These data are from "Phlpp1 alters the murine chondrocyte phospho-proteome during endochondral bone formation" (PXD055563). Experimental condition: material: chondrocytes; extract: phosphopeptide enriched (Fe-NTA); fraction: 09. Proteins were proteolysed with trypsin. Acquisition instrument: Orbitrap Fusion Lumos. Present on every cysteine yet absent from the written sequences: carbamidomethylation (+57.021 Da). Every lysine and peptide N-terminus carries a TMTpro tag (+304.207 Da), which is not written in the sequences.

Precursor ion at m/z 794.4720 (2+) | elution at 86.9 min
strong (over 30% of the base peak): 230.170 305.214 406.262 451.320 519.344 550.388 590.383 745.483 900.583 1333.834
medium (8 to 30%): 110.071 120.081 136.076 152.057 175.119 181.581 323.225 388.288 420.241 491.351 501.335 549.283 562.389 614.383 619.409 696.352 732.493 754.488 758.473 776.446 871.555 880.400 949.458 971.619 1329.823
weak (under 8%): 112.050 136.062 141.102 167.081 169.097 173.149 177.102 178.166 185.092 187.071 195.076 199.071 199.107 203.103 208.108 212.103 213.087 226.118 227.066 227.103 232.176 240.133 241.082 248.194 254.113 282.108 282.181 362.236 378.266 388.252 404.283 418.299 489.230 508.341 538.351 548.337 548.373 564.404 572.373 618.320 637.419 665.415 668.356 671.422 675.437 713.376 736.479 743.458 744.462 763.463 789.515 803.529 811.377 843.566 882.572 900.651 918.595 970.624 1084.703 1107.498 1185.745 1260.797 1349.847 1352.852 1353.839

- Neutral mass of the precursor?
  By the relation M = (m/z − 1.00728) × 2, M is 1586.929 Da.

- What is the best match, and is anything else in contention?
  * TIAPALVS[Phospho]K, 99%

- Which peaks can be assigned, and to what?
  745.483 [parent-H3PO4²⁺], 900.583 [y(6)-H3PO4], 451.320 [y(1)], 590.383 [b(3)], 519.344 [b(2)], 305.214 [cleaved tag], 406.262 [b(1)], 619.409 [y(3)-H3PO4], 971.619 [y(7)-H3PO4], 758.473 [b(5)], 732.493 [y(4)-H3PO4], 871.555 [b(6)], 491.351 [a(2)], 562.389 [a(3)], 501.335 [b(2)-H2O], 803.529 [y(5)-H3PO4], 1084.703 [y(8)-H3PO4], 282.181 [int. IAP], 169.097 [int. AP], 970.624 [b(7)], 618.320 [y(2)], 378.266 [a(1)], 843.566 [a(6)], 141.102 [int. AP-CO], 572.373 [b(3)-H2O], 240.133 [int. APA]

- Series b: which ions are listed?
  b1, b2, b3, b5, b6 and b7.

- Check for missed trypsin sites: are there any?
  Missed cleavages: none.

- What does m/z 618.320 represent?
  The annotation at m/z 618.320 is y(2), which stands for the last 2 residues (SK), charge 1+.

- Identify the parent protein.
  Alpha-enolase (Eno1, P17182), residues 72 to 80 (shared; other genes: 1).